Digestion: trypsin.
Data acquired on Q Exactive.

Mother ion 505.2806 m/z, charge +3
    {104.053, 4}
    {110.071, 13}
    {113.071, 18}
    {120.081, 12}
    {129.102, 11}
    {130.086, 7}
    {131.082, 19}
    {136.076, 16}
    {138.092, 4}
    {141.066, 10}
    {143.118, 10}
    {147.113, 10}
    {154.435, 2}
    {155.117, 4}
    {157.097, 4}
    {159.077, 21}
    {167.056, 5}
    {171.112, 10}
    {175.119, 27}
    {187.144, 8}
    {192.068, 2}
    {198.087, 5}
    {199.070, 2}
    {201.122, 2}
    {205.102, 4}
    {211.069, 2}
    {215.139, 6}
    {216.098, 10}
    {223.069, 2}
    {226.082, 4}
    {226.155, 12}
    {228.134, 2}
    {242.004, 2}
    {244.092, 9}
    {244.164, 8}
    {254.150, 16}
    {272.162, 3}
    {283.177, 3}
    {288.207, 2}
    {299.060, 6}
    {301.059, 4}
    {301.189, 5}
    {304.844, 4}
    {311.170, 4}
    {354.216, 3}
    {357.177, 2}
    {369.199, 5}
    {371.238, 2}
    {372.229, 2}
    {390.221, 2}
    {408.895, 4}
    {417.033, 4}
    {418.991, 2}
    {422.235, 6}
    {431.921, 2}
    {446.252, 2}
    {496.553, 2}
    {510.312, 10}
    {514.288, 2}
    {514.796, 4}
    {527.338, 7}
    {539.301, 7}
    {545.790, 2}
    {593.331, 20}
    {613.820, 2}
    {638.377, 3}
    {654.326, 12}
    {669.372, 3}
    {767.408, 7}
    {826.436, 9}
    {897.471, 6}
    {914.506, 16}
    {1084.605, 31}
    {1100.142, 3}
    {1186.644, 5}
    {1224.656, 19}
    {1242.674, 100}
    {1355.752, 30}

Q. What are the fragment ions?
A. 175.119 [y1], 527.338 [y4], 422.235 [y7(2+)], 914.506 [y8], 514.288 [y9(2+)], 1084.605 [y10], 593.331 [y11(2+)], 1242.674 [y12], 1355.752 [y13], 159.077 [b2], 272.162 [b3], 510.312 [y4-17], 638.377 [y5-17], 826.436 [y7-17], 897.471 [y8-17], 1224.656 [y12-18], 669.372 [y13-18(2+)], 141.066 [b2-18], 254.150 [b3-18], 311.170 [b4-18], 131.082 [a2], 244.164 [a3], 143.118 [int(LG-28)], 171.112 [int(LG)], 187.144 [int(TL-28)], 198.087 [int(GTG-18)], 215.139 [int(TL)], 216.098 [int(GTG)], 104.053 [Imm-M]

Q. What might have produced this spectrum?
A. GTLGTGLAGMQPVRR (99%)

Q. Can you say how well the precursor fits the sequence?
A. A theoretical m/z of 505.2804 puts the error at +0.3 ppm.

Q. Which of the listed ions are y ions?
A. y1, y4, y7, y8, y9, y10, y11, y12 and y13.